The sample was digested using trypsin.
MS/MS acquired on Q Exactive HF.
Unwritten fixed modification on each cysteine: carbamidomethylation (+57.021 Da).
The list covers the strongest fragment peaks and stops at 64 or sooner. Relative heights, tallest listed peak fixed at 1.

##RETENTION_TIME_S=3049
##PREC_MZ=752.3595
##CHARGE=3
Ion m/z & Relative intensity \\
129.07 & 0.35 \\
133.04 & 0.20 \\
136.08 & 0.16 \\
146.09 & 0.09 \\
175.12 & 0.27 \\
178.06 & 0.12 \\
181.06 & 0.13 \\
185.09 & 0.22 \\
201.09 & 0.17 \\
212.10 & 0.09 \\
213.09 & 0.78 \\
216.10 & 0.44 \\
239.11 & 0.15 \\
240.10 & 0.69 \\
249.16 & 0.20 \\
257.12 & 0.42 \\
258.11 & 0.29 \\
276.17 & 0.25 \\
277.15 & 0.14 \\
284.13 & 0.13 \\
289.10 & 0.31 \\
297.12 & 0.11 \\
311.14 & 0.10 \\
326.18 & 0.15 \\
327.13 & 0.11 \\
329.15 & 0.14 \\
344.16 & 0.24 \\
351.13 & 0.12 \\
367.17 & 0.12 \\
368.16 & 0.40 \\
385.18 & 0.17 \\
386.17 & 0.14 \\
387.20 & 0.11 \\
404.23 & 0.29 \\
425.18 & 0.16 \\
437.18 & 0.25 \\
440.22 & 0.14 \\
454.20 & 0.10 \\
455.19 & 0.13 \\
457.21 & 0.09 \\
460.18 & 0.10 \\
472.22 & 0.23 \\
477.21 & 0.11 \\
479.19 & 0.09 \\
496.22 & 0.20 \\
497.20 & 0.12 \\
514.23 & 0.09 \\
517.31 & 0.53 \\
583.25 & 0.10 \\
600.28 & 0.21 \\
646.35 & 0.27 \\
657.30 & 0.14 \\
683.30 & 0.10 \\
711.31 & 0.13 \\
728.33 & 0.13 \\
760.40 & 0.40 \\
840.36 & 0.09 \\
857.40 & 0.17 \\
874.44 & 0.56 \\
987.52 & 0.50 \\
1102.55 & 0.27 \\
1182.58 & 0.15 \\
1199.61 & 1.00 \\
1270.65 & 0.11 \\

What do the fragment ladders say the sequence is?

The precursor ion (m/z 752.3595, charge 3+) has a neutral mass of 2254.057 Da.

Reading from the C-terminal end, the y series starts at water plus a proton (19.018):
y1 175.12: +156.10 = R
y2 276.17: +101.05 = T
y3 404.23: +128.06 = Q
y4 517.31: +113.08 = L/I
y5 646.35: +129.04 = E
y6 760.40: +114.05 = N
y7 874.44: +114.04 = N
y8 987.52: +113.08 = L/I
y9 1102.55: +115.03 = D
y10 1199.61: +97.06 = P
y11 1270.65: +71.04 = A
Step from the last y ion to MH+: 984.41 = a gap of unknown composition

b ladder, read from the N-terminal end, beginning with a proton (1.007):
b2 216.10: +215.09 = possibly N + T, or Q + S
b3 344.16: +128.06 = Q
b4 472.22: +128.06 = Q
b6 657.30: +185.08 = possibly A + N, or G + Q
b7 728.33: +71.03 = A

Given the precursor mass, the b ion at 728.33 and the y ion at 1270.65 break bonds that are 257.09 apart: possibly C(+57.02) + P, or E + Q

So far the sequence reads (215.09 Da)QQ(185.08 Da)A(257.09 Da)APDLNNELQTR, with masses in place of the unread parts. Leu and Ile weigh the same, so both are written L.

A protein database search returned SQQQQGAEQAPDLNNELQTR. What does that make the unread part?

215.09: SQ, 215.091 by calculation
185.08: QG, 185.080 by calculation
257.09: EQ, 257.101 by calculation
Calculated mass 2254.057 Da; observed 2254.057 Da.

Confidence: high, 99%
Fragment annotation: 175.12 -> y1 | 276.17 -> y2 | 404.23 -> y3 | 517.31 -> y4 | 646.35 -> y5 | 760.40 -> y6 | 874.44 -> y7 | 987.52 -> y8 | 1102.55 -> y9 | 1199.61 -> y10 | 1270.65 -> y11 | 216.10 -> b2 | 344.16 -> b3 | 472.22 -> b4 | 657.30 -> b6 | 728.33 -> b7 | 387.20 -> y3-NH3 | 1182.58 -> y10-NH3 | 327.13 -> b3-NH3 | 454.20 -> b4-H2O | 455.19 -> b4-NH3 | 583.25 -> b5-NH3 | 711.31 -> b7-NH3 | 129.07 -> internal GA | 185.09 -> internal PD-CO | 201.09 -> internal AE | 213.09 -> internal PD | 240.10 -> internal EQ-H2O | 257.12 -> internal QQ | 258.11 -> internal EQ | 284.13 -> internal APD | 311.14 -> internal AEQ-H2O | 329.15 -> internal AEQ | 385.18 -> internal QQQ | 386.17 -> internal QGAE | 440.22 -> internal PDLN | 457.21 -> internal DLNN | 683.30 -> internal PDLNNE